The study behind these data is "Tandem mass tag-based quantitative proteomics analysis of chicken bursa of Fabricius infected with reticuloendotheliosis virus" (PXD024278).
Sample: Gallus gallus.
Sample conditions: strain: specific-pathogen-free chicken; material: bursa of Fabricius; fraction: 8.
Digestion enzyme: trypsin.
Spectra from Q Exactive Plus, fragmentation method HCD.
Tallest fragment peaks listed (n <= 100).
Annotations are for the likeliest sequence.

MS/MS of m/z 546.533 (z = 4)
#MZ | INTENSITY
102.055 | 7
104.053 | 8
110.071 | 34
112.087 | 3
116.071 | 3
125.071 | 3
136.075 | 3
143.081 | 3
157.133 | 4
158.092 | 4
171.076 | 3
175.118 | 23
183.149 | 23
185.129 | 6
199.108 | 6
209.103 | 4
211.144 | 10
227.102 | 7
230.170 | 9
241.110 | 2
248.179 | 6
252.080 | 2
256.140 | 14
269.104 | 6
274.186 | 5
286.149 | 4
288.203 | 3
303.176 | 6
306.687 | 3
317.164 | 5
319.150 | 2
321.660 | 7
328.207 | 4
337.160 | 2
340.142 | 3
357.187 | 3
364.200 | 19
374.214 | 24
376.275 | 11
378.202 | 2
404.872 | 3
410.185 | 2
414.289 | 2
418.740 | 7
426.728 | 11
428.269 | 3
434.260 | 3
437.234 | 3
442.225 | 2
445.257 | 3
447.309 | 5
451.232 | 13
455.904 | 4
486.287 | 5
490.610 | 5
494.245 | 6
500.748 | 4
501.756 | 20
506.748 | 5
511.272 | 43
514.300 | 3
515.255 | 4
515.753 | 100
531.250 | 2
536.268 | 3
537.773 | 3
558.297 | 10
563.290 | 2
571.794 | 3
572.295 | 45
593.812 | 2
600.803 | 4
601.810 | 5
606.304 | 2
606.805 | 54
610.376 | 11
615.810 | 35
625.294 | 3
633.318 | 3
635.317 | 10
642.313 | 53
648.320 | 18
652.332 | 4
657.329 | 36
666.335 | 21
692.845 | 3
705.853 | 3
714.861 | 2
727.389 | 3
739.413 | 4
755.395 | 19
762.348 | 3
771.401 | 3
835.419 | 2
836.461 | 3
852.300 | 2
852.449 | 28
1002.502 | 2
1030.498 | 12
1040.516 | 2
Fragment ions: {"102.06": "Imm-E", "104.05": "Imm-M", "110.07": "Imm-H", "112.09": "Imm-R-NH3", "158.09": "y1-NH3", "175.12": "y1", "183.15": "internal-PI-CO", "199.11": "internal-TP", "209.10": "internal-HA", "211.14": "internal-PI", "227.10": "internal-PE", "230.17": "intact tag", "241.11": "internal-MH-CO", "256.14": "y4^2", "269.10": "internal-MH", "286.15": "y2-NH3", "303.18": "y2", "306.69": "b3^2", "321.66": "y5^2", "337.16": "internal-HAQ", "340.14": "internal-MHA", "357.19": "y3-NH3", "364.20": "b4^2", "374.21": "y3", "378.20": "y6^2", "426.73": "y7^2", "442.23": "b6-H2O^2", "451.23": "b6^2", "494.25": "y4-NH3", "506.75": "b7-H2O^2", "511.27": "y4", "515.75": "b7^2", "563.29": "b8-H2O^2", "572.30": "b8^2", "606.81": "b9-H2O^2", "615.81": "b9^2", "633.32": "y11-NH3^2", "642.31": "y5", "657.33": "b10-H2O^2", "666.34": "b10^2", "705.85": "b11-H2O^2", "714.86": "b11^2", "727.39": "b4", "755.40": "y6", "771.40": "b12^2", "835.42": "y7-NH3", "852.45": "y7", "1002.50": "a7", "1030.50": "b7"}
Best candidate: [+229.1629]-RPEDSSELSTPIMHAQR
Reliability: 98%
Modifications: a TMT 6/10/11-plex tag on the N-terminus | Calculated monoisotopic mass: 2182.1004 Da | Explained intensity: 76% | Bond coverage: 13 of 16 | Species: Gallus gallus